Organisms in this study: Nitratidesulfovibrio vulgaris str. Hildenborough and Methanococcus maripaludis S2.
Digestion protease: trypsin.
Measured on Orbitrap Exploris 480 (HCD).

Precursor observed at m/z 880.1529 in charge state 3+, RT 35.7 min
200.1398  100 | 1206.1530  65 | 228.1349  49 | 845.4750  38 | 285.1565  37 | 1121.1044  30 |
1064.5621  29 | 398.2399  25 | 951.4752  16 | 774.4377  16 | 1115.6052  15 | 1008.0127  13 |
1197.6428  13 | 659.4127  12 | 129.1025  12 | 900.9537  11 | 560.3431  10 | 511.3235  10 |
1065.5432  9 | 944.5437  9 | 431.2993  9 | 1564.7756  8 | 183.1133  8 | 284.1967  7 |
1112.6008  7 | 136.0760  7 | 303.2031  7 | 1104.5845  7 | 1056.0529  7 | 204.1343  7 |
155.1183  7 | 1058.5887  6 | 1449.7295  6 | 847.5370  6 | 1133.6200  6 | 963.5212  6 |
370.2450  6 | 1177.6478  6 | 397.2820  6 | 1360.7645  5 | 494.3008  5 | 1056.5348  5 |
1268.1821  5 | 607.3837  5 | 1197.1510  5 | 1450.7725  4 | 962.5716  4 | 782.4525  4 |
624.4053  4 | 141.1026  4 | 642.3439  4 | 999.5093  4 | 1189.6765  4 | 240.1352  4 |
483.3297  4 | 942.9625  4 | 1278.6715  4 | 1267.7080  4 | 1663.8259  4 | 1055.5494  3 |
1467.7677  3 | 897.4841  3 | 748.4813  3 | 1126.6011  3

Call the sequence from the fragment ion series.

For precursor m/z 880.1529 and charge 3+: neutral mass 2637.437 Da.

The y ions, taken from the C-terminus, build up from water plus a proton (19.018):
y2 204.1343: +185.1165 = a gap that fits G + K (order open)
y3 303.2031: +99.0688 = V
y4 431.2993: +128.0962 = K
y5 560.3431: +129.0438 = E
y6 659.4127: +99.0696 = V
y7 774.4377: +115.0250 = D
y8 845.4750: +71.0373 = A
y9 944.5437: +99.0687 = V
y10 1058.5887: +114.0450 = N
y11 1115.6052: +57.0165 = G
y12 1278.6715: +163.0663 = Y
y14 1449.7295: +171.0580 = a gap that fits G + N (order open)
y15 1564.7756: +115.0461 = D
y16 1663.8259: +99.0503 = V
From the end of the y ladder to the whole peptide (MH+): 974.62 = an unassigned stretch

b series (read from the N-terminus; start 1.007, a proton):
b2 228.1349: +227.1276 = a gap that fits A + R, or L/I + N, or Q + V (order open)
b3 285.1565: +57.0216 = G
b4 398.2399: +113.0834 = L/I
b5 511.3235: +113.0836 = L/I
b6 624.4053: +113.0818 = L/I
b? 1360.7645: +736.3592 = an unassigned stretch

The complement of y 1663.8259 lies 351.22 from b 624.4053: an unassigned stretch

Sequence with mass gaps: [gap 227.1276]GLLL[gap 351.22]VD[gap 171.0580]YGNVADVEKV[gap 185.1165]. Read L as L or I.

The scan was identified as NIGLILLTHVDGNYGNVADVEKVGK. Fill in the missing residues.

Gap 227.1276 -> NI (227.127)
Gap 351.22 -> LTH (351.191)
Gap 171.0580 -> GN (171.064)
Gap 185.1165 -> GK (185.116)
The peptide's calculated mass is 2637.413 Da.

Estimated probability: 99%
What each peak is: 204.1343: y2; 303.2031: y3; 431.2993: y4; 560.3431: y5; 659.4127: y6; 774.4377: y7; 845.4750: y8; 944.5437: y9; 1058.5887: y10; 1115.6052: y11; 1278.6715: y12; 1449.7295: y14; 1564.7756: y15; 1663.8259: y16; 900.9537: y17++; 951.4752: y18++; 1008.0127: y19++; 1064.5621: y20++; 1121.1044: y21++; 1177.6478: y22++; 1206.1530: y23++; 228.1349: b2; 285.1565: b3; 398.2399: b4; 511.3235: b5; 624.4053: b6; 1360.7645: b13; 897.4841: b17++; 1104.5845: b21++; 129.1025: y1-H2O; 942.9625: y18-NH3++; 999.5093: y19-NH3++; 1055.5494: y20-H2O++; 1056.0529: y20-NH3++; 1112.6008: y21-NH3++; 1197.1510: y23-H2O++; 1197.6428: y23-NH3++; 494.3008: b5-NH3; 607.3837: b6-NH3; 200.1398: a2; 370.2450: a4; 483.3297: a5; 284.1967: IGL internal; 397.2820: IGLI internal; 136.0760: imm(Y)